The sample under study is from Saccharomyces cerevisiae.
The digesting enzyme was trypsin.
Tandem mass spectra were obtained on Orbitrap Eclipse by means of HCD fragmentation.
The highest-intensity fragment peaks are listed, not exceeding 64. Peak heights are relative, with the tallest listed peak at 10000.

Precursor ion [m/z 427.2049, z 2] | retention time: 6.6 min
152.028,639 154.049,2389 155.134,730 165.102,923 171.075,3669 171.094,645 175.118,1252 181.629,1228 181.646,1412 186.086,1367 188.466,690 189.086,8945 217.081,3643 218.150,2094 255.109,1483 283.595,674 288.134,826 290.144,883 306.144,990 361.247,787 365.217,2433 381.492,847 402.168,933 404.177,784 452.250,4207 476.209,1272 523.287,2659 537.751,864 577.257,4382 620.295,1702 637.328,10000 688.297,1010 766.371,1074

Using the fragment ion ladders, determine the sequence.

Precursor neutral mass is 852.395 Da (m/z 427.2049, charge state 2+).

y ions, from the C-terminus, starting at water plus a proton (19.018):
y2 218.150: +199.132 = perhaps A + K (order unknown)
y3 365.217: +147.067 = F
y4 452.250: +87.033 = S
y5 523.287: +71.037 = A
y6 637.328: +114.041 = N
y7 766.371: +129.043 = E
Remainder from the last y ion to MH+: 87.03 = S

Putting the steps together: SENASF(199.132 Da). This is not a full sequence.

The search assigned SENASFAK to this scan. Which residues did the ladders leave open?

Gap 199.132 -> AK (199.132)
Peptide mass: 852.398 Da (calculated).

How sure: 99%
Assignments:
- 218.15: y2
- 365.22: y3
- 452.25: y4
- 523.29: y5
- 637.33: y6
- 766.37: y7
- 217.08: b2
- 189.09: a2
- 186.09: internal NA
- 288.13: internal ASF-H2O
- 306.14: internal ASF